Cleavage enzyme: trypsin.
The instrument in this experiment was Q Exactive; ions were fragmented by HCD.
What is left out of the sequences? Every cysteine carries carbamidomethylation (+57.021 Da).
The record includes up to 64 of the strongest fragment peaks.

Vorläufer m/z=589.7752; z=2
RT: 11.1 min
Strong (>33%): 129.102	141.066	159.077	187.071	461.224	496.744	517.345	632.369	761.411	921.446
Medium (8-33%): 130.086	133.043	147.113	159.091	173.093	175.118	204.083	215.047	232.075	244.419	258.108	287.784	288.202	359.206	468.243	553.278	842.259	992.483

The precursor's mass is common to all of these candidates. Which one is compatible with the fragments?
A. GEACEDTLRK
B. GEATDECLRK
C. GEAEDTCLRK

Option A.

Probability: 99%
Labelled peaks: y1-H2O = 129.102, y1-NH3 = 130.086, immonium C(cam) = 133.043, y1 = 147.113, a2 = 159.077, b2 = 187.071, internal AC = 232.075, b3 = 258.108, y7 2+ = 461.224, y8 2+ = 496.744, y4 = 517.345, y5 = 632.369, y6 = 761.411, y7 = 921.446, y8 = 992.483